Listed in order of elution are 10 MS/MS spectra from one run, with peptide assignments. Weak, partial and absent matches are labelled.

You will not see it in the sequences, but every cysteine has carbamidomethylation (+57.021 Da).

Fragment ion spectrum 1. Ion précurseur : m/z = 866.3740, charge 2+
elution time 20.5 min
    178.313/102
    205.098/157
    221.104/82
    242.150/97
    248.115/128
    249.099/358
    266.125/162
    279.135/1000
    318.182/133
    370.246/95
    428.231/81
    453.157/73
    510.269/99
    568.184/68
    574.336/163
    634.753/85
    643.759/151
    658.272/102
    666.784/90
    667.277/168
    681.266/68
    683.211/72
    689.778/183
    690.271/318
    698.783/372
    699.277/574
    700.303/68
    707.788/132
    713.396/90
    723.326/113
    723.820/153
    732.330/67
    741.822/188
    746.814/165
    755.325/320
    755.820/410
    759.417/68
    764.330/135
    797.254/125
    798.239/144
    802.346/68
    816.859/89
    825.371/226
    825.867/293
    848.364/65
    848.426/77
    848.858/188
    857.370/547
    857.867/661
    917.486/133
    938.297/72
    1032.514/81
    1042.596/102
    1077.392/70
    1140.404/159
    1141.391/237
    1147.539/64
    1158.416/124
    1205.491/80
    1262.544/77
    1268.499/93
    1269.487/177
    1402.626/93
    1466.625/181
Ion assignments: parent-NH3++ = 857.867, b13-NH3++ = 699.277, parent-H2O++ = 857.370, b14-NH3++ = 755.820, b13-H2O++ = 698.783, b2-NH3 = 249.099, b14-H2O++ = 755.325, b11-NH3 = 1141.391, y13 = 1466.625, b12-NH3 = 1269.487, y4 = 574.336, b2 = 266.125, b11-H2O = 1140.404, y1 = 205.098, b12++ = 643.759, b7-NH3 = 798.239, b14++ = 764.330, y2 = 318.182, y8 = 917.486, b13++ = 707.788, b2-H2O = 248.115, b7-H2O = 797.254, b11 = 1158.416, internal-QI = 242.150, internal-KQI = 370.246, y13-CH4SO = 1402.626, b12-H2O = 1268.499, b12-H2O++ = 634.753, y9 = 1032.514, y3-H2O = 428.231, b4-NH3 = 453.157, b6-NH3 = 683.211, b5-NH3 = 568.184, y6 = 759.417, y14++ = 802.346, y10 = 1147.539
ID: QHGM(ox)DDDGTGQKQIW (confidence 0.99)

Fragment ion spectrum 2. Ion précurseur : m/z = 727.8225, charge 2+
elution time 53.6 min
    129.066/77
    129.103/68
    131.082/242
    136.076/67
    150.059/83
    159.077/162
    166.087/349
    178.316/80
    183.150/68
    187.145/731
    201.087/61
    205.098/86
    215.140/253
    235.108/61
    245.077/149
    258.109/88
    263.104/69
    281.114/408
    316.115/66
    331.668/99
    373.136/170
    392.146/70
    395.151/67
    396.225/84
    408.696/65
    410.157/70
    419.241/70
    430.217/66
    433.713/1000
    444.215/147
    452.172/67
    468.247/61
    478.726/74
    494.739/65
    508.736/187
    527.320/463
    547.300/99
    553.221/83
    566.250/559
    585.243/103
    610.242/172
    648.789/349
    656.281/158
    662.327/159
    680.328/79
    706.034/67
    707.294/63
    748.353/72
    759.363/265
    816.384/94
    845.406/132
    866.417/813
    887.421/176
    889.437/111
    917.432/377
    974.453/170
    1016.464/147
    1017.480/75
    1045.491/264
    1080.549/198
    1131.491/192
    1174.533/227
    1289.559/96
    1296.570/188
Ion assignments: y2 = 281.114, b9 = 917.432, y1 = 166.087, y12++ = 648.789, b11 = 1045.491, a2 = 131.082, b12 = 1174.533, y12 = 1296.570, b6 = 610.242, internal-GAEN(deam) = 373.136, b10 = 974.453, b2 = 159.077, y8 = 845.406, a9 = 889.437, b13 = 1289.559, internal-GAE = 258.109, b5 = 553.221, b10-H2O++ = 478.726, y7 = 748.353, y3-H2O = 392.146, y3 = 410.157, y2-H2O = 263.104, internal-PCHG = 452.172, internal-PCH = 395.151, internal-AEN(deam) = 316.115, b7 = 707.294, internal-PLGAE = 468.247
ID: SAPCHGPPLGAEN(deam)F (confidence 0.99)

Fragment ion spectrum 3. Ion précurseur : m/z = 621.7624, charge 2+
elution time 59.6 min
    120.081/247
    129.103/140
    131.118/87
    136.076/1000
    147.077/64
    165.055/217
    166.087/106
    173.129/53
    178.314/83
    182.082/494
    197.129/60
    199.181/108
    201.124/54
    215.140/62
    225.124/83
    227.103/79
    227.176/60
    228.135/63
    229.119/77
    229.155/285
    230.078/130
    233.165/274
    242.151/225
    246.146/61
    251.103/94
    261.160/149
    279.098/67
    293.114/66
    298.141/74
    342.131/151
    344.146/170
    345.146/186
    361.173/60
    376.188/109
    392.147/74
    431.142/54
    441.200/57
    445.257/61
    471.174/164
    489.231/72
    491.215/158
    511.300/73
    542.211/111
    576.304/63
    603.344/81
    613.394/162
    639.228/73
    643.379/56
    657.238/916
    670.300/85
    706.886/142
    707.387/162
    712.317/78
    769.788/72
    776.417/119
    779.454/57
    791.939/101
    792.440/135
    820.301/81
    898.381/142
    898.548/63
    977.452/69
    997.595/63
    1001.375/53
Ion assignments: imm. Y = 136.076, y1 = 182.082, y2 = 345.146, internal-PEDE = 471.174, internal-PED = 342.131, b8 = 898.381, internal-PEDEA = 542.211, b2 = 228.135
ID: VQPEDEAEYY (confidence 0.40); or LQPEDEADYY (confidence 0.20)
Different peptides fit this precursor.

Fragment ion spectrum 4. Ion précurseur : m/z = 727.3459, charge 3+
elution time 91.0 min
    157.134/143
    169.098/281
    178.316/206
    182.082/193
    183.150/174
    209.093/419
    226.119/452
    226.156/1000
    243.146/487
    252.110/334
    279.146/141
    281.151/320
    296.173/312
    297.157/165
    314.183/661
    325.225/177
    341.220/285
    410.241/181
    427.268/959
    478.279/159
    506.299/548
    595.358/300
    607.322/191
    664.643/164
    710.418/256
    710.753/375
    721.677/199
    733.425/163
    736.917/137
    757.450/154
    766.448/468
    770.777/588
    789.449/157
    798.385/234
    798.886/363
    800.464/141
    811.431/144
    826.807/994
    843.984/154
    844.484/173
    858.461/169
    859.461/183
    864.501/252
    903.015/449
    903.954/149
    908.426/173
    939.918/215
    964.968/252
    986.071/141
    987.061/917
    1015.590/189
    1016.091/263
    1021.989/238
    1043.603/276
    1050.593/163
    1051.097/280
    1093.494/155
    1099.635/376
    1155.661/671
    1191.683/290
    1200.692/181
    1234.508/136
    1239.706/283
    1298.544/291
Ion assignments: b2 = 252.110, y19++ = 964.968, y20++ = 1021.989, b18++ = 939.918, parent-NH3+++ = 721.677, b5 = 607.322, y18++ = 908.426, b4 = 478.279, y9 = 789.449, b10 = 1093.494
ID: HNLLEGGQEDFESSGAGKIGL and a sodium ion in place of a proton (+21.982 Da), position not fixed by the fragments (confidence 0.40)

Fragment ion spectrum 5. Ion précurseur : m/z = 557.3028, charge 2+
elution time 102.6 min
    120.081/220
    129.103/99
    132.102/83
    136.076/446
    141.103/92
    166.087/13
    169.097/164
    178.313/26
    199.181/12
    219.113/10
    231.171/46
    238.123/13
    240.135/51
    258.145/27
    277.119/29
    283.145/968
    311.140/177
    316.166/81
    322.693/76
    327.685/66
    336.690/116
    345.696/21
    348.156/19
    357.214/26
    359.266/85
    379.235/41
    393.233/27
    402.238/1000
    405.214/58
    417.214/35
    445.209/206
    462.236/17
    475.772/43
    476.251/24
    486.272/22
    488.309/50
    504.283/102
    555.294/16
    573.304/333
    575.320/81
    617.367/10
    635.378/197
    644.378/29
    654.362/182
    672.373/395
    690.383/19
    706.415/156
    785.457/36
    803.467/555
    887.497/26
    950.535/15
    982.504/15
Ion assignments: y7++ = 402.238, a2 = 283.145, y7 = 803.467, imm. Y = 136.076, internal-PAFEKV = 672.373, internal-PAFEK = 573.304, imm. F = 120.081, internal-PAFE = 445.209, y5 = 635.378, b2 = 311.140, internal-PA = 169.097, y6 = 706.415, internal-FEKV = 504.283, internal-PA-CO = 141.103, y3 = 359.266, y1 = 132.102, internal-FPA = 316.166, internal-FEK = 405.214, internal-EK-H2O = 240.135, y4 = 488.309, y2 = 231.171, y8++ = 475.772, y7-H2O = 785.457, internal-FE = 277.119, y7-H2O++ = 393.233, internal-EK = 258.145, internal-EKV = 357.214, internal-AFEK = 476.251, internal-AFE = 348.156, y8 = 950.535, b8 = 982.504, y5-H2O = 617.367, internal-AF = 219.113
ID: YFPAFEKVL (confidence 0.99)

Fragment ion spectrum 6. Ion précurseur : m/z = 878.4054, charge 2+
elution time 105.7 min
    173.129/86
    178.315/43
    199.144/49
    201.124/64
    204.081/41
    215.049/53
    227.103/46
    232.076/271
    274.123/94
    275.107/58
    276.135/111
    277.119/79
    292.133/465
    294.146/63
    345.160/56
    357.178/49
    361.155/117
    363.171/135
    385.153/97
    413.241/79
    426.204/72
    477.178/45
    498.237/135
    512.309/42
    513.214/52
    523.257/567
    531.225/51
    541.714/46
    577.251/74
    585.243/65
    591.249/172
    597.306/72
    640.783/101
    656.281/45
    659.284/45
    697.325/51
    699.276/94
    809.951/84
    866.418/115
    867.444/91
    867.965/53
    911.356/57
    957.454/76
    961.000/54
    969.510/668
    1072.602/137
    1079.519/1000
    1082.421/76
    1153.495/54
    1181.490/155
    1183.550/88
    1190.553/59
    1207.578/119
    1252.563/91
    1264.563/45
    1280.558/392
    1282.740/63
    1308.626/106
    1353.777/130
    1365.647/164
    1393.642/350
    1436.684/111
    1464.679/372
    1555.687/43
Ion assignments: y10 = 1079.519, y2 = 292.133, b12 = 1280.558, b14 = 1464.679, b13 = 1393.642, internal-AC = 232.076, a13 = 1365.647, b11 = 1181.490, y3 = 363.171, y11 = 1207.578, b3 = 361.155, a14 = 1436.684, y12 = 1308.626, y2-H2O = 274.123, a12 = 1252.563, a2 = 173.129, b10 = 1082.421, b2 = 201.124, y11-NH3 = 1190.553, b8 = 911.356, y3-H2O = 345.160, a11 = 1153.495, b5-H2O = 531.225, internal-VV = 199.144, b6-H2O = 659.284, internal-CSTQ = 477.178, y14 = 1555.687, internal-AC-CO = 204.081
ID: SLCSTQPDGNVVIACL, carrying a sodium ion in place of a proton (+21.982 Da) at an undetermined site (confidence 0.90)

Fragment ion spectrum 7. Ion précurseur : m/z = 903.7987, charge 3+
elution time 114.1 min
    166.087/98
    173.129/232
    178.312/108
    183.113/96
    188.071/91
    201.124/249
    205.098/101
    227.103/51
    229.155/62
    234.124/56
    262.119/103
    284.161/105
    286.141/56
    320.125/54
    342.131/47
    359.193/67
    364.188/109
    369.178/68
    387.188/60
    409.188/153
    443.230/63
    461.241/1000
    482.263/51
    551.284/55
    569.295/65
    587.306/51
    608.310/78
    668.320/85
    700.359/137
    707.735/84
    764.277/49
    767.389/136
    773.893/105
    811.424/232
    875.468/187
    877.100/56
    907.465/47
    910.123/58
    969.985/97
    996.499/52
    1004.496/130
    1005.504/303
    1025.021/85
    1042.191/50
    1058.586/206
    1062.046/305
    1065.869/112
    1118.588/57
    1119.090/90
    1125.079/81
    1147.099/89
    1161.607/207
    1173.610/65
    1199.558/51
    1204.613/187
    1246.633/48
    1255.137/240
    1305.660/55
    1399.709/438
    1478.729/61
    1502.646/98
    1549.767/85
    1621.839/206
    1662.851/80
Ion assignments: y4 = 461.241, y20++ = 1062.046, y19++ = 1005.504, b2 = 201.124, y24++ = 1255.137, y15++ = 811.424, a2 = 173.129, y15 = 1621.839, y8 = 875.468, y23++ = 1204.613, y3 = 364.188, b3-H2O = 284.161, y1 = 166.087, y18++ = 969.985, b2-H2O = 183.113, y21++ iso1 = 1119.090, y22++ = 1147.099, b22++ = 1125.079, y5 = 608.310, b6-H2O = 569.295, b23++ = 1173.610, y4-H2O = 443.230, internal-TN(deam)GI = 387.188, y21++ = 1118.588, internal-N(deam)GI = 286.141, y25++ = 1305.660, y19-H2O++ = 996.499, internal-EP = 227.103, b6 = 587.306, y24-NH3++ = 1246.633
ID: VTTN(deam)GIIATSEPPAKESHPGLFPPTF (confidence 0.98)

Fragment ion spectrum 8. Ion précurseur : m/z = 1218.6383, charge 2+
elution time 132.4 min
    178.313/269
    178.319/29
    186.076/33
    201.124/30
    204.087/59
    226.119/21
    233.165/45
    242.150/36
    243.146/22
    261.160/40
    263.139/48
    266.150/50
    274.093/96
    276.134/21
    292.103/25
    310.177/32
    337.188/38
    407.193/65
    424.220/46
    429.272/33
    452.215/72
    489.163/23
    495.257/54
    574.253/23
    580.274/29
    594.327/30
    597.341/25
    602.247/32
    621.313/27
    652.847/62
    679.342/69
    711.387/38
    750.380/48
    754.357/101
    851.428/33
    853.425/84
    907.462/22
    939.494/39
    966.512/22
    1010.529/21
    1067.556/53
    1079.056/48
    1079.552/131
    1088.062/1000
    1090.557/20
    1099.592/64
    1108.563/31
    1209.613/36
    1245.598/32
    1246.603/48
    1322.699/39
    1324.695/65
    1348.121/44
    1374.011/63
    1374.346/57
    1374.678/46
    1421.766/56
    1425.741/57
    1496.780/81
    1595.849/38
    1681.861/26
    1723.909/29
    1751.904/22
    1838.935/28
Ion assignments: y21++ = 1088.062, y21-NH3++ = 1079.552, y6 = 754.357, y7 = 853.425, y14 = 1496.780, internal-PPAAD = 452.215, y3-NH3 = 407.193, y12 = 1324.695, y13 = 1425.741, y4 = 495.257, y9 = 1067.556, internal-PPA = 266.150, y21-H2O++ = 1079.056, y3 = 424.220, a2 = 233.165, b2 = 261.160, b9 = 939.494, y15 = 1595.849, internal-PPAA = 337.188, y2 = 310.177, internal-TV = 201.124, y5 = 594.327, y16 = 1723.909, internal-PPAADQ = 580.274, y17 = 1838.935, b6 = 597.341, internal-NK = 243.146, y8 = 966.512, b10 = 1010.529
ID: IFPPAADQVATGTVTIVCVANKY at M+1 (confidence 0.99)

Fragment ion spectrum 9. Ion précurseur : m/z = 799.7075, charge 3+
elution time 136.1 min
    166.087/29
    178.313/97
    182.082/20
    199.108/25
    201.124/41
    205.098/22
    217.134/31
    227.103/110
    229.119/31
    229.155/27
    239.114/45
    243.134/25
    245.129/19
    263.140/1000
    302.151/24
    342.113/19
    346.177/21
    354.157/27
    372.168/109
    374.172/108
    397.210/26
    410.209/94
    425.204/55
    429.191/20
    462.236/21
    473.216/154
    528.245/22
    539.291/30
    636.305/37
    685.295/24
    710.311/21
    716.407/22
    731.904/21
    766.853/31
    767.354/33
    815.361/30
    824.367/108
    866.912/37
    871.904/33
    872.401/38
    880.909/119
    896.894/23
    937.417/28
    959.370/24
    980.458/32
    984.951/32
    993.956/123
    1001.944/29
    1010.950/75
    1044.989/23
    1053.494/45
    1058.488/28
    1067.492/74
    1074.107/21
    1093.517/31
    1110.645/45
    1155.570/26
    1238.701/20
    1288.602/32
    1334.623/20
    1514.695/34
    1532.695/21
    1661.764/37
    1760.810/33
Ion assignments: y2 = 263.140, b4 = 473.216, b17++ = 993.956, b15++ = 880.909, internal-PE = 227.103, b3 = 372.168, internal-PEF = 374.172, b14++ = 824.367, y3 = 410.209, b18++ = 1067.492, internal-HT = 239.114, internal-ID-CO = 201.124, b15-NH3++ = 872.401, y5 = 636.305, b13-H2O = 1514.695, b15 = 1760.810, b15-H2O++ = 871.904, b13++ iso1 = 767.354, b17-H2O++ = 984.951, b13++ = 766.853, internal-ID = 229.119, b14-H2O++ = 815.361, y1 = 166.087, b18-H2O++ = 1058.488, b3-H2O = 354.157, internal-TP = 199.108, b8 = 959.370, b6 = 685.295, internal-GF = 205.098, b13 = 1532.695, b12++ = 710.311, y2-H2O = 245.129
ID: AYHTPDCNKQGFIDLPEFPF at M+1 (confidence 0.99)

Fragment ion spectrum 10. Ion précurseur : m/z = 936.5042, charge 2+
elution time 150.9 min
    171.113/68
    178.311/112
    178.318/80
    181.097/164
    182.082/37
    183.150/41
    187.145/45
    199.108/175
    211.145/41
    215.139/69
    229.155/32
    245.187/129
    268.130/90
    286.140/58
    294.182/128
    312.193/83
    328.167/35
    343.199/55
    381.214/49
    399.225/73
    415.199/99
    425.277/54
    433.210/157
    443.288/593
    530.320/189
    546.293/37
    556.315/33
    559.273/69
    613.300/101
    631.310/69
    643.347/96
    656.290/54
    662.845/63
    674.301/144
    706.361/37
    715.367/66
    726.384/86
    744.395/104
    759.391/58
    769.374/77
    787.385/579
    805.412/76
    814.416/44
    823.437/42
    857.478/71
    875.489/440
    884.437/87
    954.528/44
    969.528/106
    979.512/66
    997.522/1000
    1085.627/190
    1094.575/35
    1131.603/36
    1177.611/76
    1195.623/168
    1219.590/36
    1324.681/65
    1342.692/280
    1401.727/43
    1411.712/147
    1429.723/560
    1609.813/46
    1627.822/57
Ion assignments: b9 = 997.522, y4 = 443.288, b7 = 787.385, b13 = 1429.723, y8 = 875.489, b12 = 1342.692, y10 = 1085.627, y5 = 530.320, internal-PT = 199.108, b11 = 1195.623, internal-PT-H2O = 181.097, internal-PTFS = 433.210, b13-H2O = 1411.712, b6 = 674.301, y2 = 245.187, internal-LPT-H2O = 294.182, a9 = 969.528, internal-PLPTFS = 643.347, internal-SPT-H2O = 268.130, b8 = 884.437, internal-LPT = 312.193, b7-H2O = 769.374, b15-H2O++ = 805.412, b11-H2O = 1177.611, internal-SPTL = 399.225, y8-H2O = 857.478, internal-TL = 215.139, internal-PTFSPT = 631.310, b5 = 559.273, internal-PT-CO = 171.113, b9-H2O = 979.512, b13++ = 715.367, b12-H2O = 1324.681, b12-H2O++ = 662.845, internal-SPT = 286.140, a7 = 759.391, b15 = 1627.822, b3 = 343.199, b6-H2O = 656.290, y4-H2O = 425.277, b15-H2O = 1609.813, internal-TL-CO = 187.145, b15++ = 814.416, a13 = 1401.727, internal-LP = 211.145, internal-LP-CO = 183.150, b13-H2O++ = 706.361, b10 = 1094.575, internal-PLPTF = 556.315
ID: KN(deam)VSEDLPLPTFSPTLL (confidence 0.98)

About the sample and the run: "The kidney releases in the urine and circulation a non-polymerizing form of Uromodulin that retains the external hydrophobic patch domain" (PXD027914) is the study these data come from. Source species: Homo sapiens. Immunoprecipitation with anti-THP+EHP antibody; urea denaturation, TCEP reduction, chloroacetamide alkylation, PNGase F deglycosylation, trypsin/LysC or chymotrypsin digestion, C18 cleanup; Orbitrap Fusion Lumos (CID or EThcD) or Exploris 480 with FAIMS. The digestion used chymotrypsin. Spectra were acquired by HCD fragmentation.